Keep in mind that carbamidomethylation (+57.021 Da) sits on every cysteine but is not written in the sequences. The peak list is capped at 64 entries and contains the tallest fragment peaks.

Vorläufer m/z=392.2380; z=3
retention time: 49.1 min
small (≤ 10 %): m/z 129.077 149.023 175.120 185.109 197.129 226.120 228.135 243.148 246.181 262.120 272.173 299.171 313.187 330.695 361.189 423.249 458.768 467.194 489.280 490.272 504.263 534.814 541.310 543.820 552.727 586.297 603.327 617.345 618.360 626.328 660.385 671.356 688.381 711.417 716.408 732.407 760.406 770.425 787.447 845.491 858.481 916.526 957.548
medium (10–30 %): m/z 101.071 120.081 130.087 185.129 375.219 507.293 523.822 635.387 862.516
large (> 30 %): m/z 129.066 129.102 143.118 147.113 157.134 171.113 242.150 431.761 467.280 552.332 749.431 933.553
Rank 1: AGIALNKNFVK [near certain, 99%]
Formula: C54H91N15O14; Calculated mass: 1173.6870 Da; Precursor neutral mass: 1173.692 Da
Matched peaks: 467.280 is y8^2, 552.332 is y10^2, 143.118 is int GI-28, 749.431 is y6, 147.113 is y1, 157.134 is int IA-28, 933.553 is y8, 242.150 is b3, 171.113 is int GI, 129.102 is y1-18, 129.066 is b2, 431.761 is y7^2, 862.516 is y7, 130.087 is y1-17, 523.822 is y9^2, 101.071 is a2, 185.129 is int IA, 120.081 is imm(F), 375.219 is y6^2, 507.293 is y4, 635.387 is y5, 246.181 is y2, 243.148 is int NK, 543.820 is y10-17^2, 458.768 is y8-17^2, 732.407 is y6-17, 916.526 is y8-17, 197.129 is y3^2, 423.249 is y7-17^2, 361.189 is int NFV, 489.280 is y4-18, 228.135 is int LN, 262.120 is int NF, 313.187 is b4, 299.171 is int ALN, 845.491 is y7-17, 618.360 is y5-17

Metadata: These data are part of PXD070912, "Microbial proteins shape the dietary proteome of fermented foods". Experimental condition: material: tempeh; extract: SDS lysate, S-Trap tryptic peptides. The digestion used trypsin. The instrument was Orbitrap Exploris 480, and the fragmentation method was HCD.